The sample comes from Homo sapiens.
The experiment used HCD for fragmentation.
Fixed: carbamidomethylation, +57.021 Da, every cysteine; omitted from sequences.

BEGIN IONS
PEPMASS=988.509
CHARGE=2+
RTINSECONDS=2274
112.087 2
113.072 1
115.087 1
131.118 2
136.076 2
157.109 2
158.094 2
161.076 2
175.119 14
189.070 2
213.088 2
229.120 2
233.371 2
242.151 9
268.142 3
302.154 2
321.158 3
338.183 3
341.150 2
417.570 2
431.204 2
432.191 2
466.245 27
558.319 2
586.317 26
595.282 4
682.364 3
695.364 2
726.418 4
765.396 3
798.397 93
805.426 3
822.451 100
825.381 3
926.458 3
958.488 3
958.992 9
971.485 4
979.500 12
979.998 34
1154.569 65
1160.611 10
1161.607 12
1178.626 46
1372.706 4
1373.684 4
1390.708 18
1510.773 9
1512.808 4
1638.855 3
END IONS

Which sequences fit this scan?
GMLQRPDQLDKVEQYR, very strong, 99%

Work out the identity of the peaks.
822.451 [y6], 798.397 [b7], 1154.569 [b10], 1178.626 [y9], 979.998 [precursor-NH3++], 466.245 [y3], 586.317 [b5], 1390.708 [y11], 175.119 [y1], 1161.607 [y9-NH3], 979.500 [precursor-H2O++], 1160.611 [y9-H2O], 242.151 [internal LQ], 1510.773 [b13], 1373.684 [y11-NH3], 1372.706 [y11-H2O], 595.282 [y4], 1638.855 [b14], 926.458 [b8], 805.426 [y6-NH3], 765.396 [y12-NH3++], 338.183 [y2], 321.158 [y2-NH3], 682.364 [b12-H2O++], 302.154 [b3], 558.319 [a5], 229.120 [internal LD], 158.094 [y1-NH3], 161.076 [a2], 189.070 [b2], 341.150 [internal PDQ], 213.088 [internal PD], 136.076 [immonium Y], 112.087 [immonium R-NH3], 157.109 [y1-H2O]

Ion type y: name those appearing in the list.
y1, y2, y3, y4, y6, y9 and y11.

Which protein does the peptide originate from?
Exocyst complex component 3 (EXOC3, O60645), residues 18 to 33.

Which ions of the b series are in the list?
b2, b3, b5, b7, b8, b10, b13 and b14.

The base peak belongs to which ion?
m/z 822.451 = y6; the last 6 residues (KVEQYR), charge 1+.